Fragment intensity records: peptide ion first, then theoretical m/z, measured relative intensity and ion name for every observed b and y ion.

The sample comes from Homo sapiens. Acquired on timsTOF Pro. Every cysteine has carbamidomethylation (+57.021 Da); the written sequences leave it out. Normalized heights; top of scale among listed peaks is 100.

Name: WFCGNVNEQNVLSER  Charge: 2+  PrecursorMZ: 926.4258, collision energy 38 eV
- 494.186 (54) "b3"
- 504.278 (66) "y4"
- 551.207 (66) "b4"
- 603.346 (81) "y5"
- 717.389 (30) "y6"
- 764.318 (100) "b6"
- 845.448 (42) "y7"
- 974.490 (44) "y8"
- 1088.533 (36) "y9"
- 1461.658 (49) "b12"

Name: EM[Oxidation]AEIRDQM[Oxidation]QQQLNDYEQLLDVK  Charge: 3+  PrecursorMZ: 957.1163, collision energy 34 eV
- 277.085 (5) "b2"
- 358.221 (45) "y6++"
- 361.208 (46) "y3"
- 474.292 (63) "y4"
- 587.376 (76) "y5"
- 675.351 (56) "y11++"
- 696.798 (24) "b11++"
- 715.435 (49) "y6"
- 746.350 (39) "b6"
- 760.827 (49) "b12++"
- 817.369 (49) "b13++"
- 867.439 (52) "y14++"
- 874.391 (100) "b14++"
- 1007.541 (26) "y8"
- 1122.568 (10) "y9"
- 1236.611 (30) "y10"
- 1255.070 (23) "b20++"
- 1477.753 (19) "y12"

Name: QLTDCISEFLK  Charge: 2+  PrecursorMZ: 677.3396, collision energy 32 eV
- 260.197 (100) "y2"
- 407.265 (85) "y3"
- 458.225 (45) "b4"
- 536.308 (72) "y4"
- 623.340 (39) "y5"
- 736.424 (53) "y6"
- 896.455 (45) "y7"
- 1011.482 (39) "y8"
- 1112.529 (29) "y9"

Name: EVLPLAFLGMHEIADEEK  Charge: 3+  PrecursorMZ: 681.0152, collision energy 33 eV
- 276.155 (20) "y2"
- 342.202 (8) "b3"
- 405.198 (32) "y3"
- 485.727 (49) "y8++"
- 551.248 (44) "y9++"
- 552.339 (30) "b5"
- 579.758 (40) "y10++"
- 591.262 (24) "y5"
- 636.300 (61) "y11++"
- 704.346 (35) "y6"
- 709.835 (49) "y12++"
- 745.353 (47) "y13++"
- 801.895 (100) "y14++"
- 833.389 (33) "y7"
- 850.422 (62) "y15++"
- 906.964 (23) "y16++"
- 970.448 (19) "y8"
- 1158.510 (17) "y10"
- 1271.594 (30) "y11"

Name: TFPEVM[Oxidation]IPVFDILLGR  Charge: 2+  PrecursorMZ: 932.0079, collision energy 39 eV
- 232.140 (63) "y2"
- 345.224 (69) "y3"
- 458.309 (45) "y4"
- 475.219 (45) "b4"
- 571.393 (67) "y5"
- 574.287 (100) "b5"
- 686.420 (56) "y6"
- 721.323 (58) "b6"
- 833.488 (34) "y7"
- 834.407 (24) "b7"
- 931.459 (60) "b8"
- 932.556 (79) "y8"
- 1029.609 (39) "y9"
- 1289.729 (38) "y11"
- 1517.840 (5) "y13"
- 1631.875 (5) "b14"

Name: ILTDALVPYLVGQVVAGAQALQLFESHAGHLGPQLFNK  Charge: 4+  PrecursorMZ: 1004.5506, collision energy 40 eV
- 227.175 (44) "b2"
- 402.224 (23) "y7++"
- 443.250 (63) "b4"
- 514.287 (61) "b5"
- 521.308 (38) "y4"
- 627.371 (22) "b6"
- 726.440 (100) "b7"
- 746.420 (41) "y6"
- 803.441 (31) "y7"
- 823.492 (35) "b8"
- 897.968 (51) "y16++"
- 961.997 (24) "y17++"
- 986.556 (46) "b9"
- 1018.539 (50) "y18++"
- 1099.640 (22) "b10"
- 1110.605 (31) "y10"
- 1118.087 (32) "y20++"
- 1181.643 (18) "y11"
- 1182.116 (54) "y22++"
- 1198.708 (15) "b11"
- 1217.635 (39) "y23++"
- 1267.169 (30) "y24++"
- 1409.243 (10) "y27++"

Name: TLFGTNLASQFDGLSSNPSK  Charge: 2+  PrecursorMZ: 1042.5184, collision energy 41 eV
- 331.198 (45) "y3"
- 445.241 (73) "y4"
- 520.277 (73) "b5"
- 532.273 (100) "y5"
- 619.305 (88) "y6"
- 747.404 (74) "b7"
- 818.441 (63) "b8"
- 904.437 (38) "y9"
- 905.473 (19) "b9"
- 1033.531 (55) "b10"
- 1051.505 (68) "y10"
- 1179.564 (22) "y11"

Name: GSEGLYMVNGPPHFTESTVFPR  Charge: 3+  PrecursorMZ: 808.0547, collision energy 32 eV
- 274.103 (84) "b3"
- 331.125 (64) "b4"
- 418.219 (77) "y7++"
- 444.209 (66) "b5"
- 607.272 (67) "b6"
- 619.356 (32) "y5"
- 706.388 (50) "y6"
- 707.859 (65) "y12++"
- 736.370 (100) "y13++"
- 738.313 (71) "b7"
- 793.392 (71) "y14++"
- 837.381 (57) "b8"
- 842.926 (64) "y15++"
- 908.446 (34) "y16++"
- 936.479 (41) "y8"
- 951.424 (32) "b9"
- 989.978 (50) "y17++"
- 1008.445 (73) "b10"
- 1046.520 (53) "y18++"
- 1075.030 (38) "y19++"
- 1139.552 (53) "y20++"
- 1471.733 (37) "y13"

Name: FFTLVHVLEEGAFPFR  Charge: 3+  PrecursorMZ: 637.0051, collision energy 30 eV
- 422.739 (100) "b7++"
- 694.367 (51) "y6"
- 700.870 (26) "y12++"
- 807.936 (62) "y14++"
- 823.410 (61) "y7"
- 952.452 (21) "y8"

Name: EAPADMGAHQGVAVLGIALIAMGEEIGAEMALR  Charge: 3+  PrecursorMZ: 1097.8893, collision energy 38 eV
- 288.203 (60) "y2"
- 359.240 (84) "y3"
- 484.204 (69) "b5"
- 490.281 (59) "y4"
- 615.244 (68) "b6"
- 619.323 (50) "y5"
- 667.812 (72) "b14++"
- 690.360 (57) "y6"
- 724.354 (100) "b15++"
- 745.871 (26) "y14++"
- 747.382 (76) "y7"
- 752.864 (64) "b16++"
- 809.406 (69) "b17++"
- 837.931 (77) "y16++"
- 844.925 (73) "b18++"
- 860.466 (69) "y8"
- 880.362 (41) "b9"
- 901.467 (53) "b19++"
- 922.984 (60) "y18++"
- 958.009 (63) "b20++"
- 989.508 (46) "y9"
- 993.527 (63) "b21++"
- 1059.048 (58) "b22++"
- 1087.558 (61) "b23++"
- 1118.551 (73) "y10"
- 1152.080 (32) "b24++"
- 1164.510 (65) "b12"
- 1175.573 (50) "y11"
- 1235.547 (72) "b13"
- 1273.143 (99) "b26++"
- 1301.654 (33) "b27++"
- 1306.613 (79) "y12"
- 1334.616 (35) "b14"
- 1337.172 (42) "b28++"
- 1490.734 (40) "y14"

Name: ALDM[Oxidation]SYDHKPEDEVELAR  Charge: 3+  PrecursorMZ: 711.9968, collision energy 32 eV
- 246.156 (100) "y2"
- 300.155 (30) "b3"
- 359.240 (41) "y3"
- 447.191 (29) "b4"
- 488.283 (16) "y4"
- 529.262 (80) "y9++"
- 539.237 (33) "b9++"
- 587.351 (12) "y5"
- 593.309 (31) "y10++"
- 652.285 (33) "b11++"
- 661.839 (75) "y11++"
- 716.394 (23) "y6"
- 719.352 (50) "y12++"
- 774.320 (41) "b13++"
- 800.884 (37) "y13++"
- 812.313 (31) "b7"
- 823.854 (16) "b14++"
- 831.421 (20) "y7"
- 844.400 (58) "y14++"
- 917.917 (25) "y15++"
- 944.917 (39) "b16++"
- 949.372 (66) "b8"
- 960.463 (11) "y8"
- 975.431 (39) "y16++"
- 1057.516 (30) "y9"
- 1077.467 (28) "b9"
- 1185.611 (7) "y10"

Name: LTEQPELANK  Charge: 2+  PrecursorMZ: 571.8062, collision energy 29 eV
- 215.139 (52) "b2"
- 261.156 (82) "y2"
- 332.193 (76) "y3"
- 344.182 (56) "b3"
- 445.277 (97) "y4"
- 472.240 (97) "b4"
- 574.320 (50) "y5"
- 671.372 (100) "y6"
- 698.336 (53) "b6"
- 799.431 (51) "y7"
- 811.420 (42) "b7"
- 928.473 (65) "y8"
- 1029.521 (33) "y9"

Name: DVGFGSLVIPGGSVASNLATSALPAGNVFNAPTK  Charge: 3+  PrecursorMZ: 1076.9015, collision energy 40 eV
- 345.213 (62) "y3"
- 476.214 (7) "b5"
- 530.293 (75) "y5"
- 558.296 (100) "y11++"
- 563.246 (72) "b6"
- 614.838 (64) "y12++"
- 676.330 (48) "b7"
- 775.398 (88) "b8"
- 779.915 (90) "y16++"
- 888.483 (26) "b9"
- 890.473 (43) "y8"
- 947.495 (36) "y9"
- 1099.578 (43) "b12"
- 1115.584 (65) "y11"
- 1171.111 (57) "y25++"
- 1186.610 (24) "b13"
- 1227.653 (19) "y26++"
- 1228.668 (49) "y12"
- 1299.706 (40) "y13"

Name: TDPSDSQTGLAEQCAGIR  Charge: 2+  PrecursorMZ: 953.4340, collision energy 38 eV
- 401.167 (42) "b4"
- 416.262 (58) "y4"
- 516.194 (100) "b5"
- 576.292 (40) "y5"
- 603.226 (19) "b6"
- 704.351 (53) "y6"
- 731.284 (44) "b7"
- 832.332 (34) "b8"
- 833.393 (16) "y7"
- 889.353 (29) "b9"
- 904.431 (31) "y8"
- 1002.437 (47) "b10"
- 1017.515 (41) "y9"
- 1073.475 (28) "b11"
- 1074.536 (21) "y10"
- 1175.584 (31) "y11"
- 1303.642 (19) "y12"
- 1390.674 (32) "y13"
- 1561.644 (8) "b15"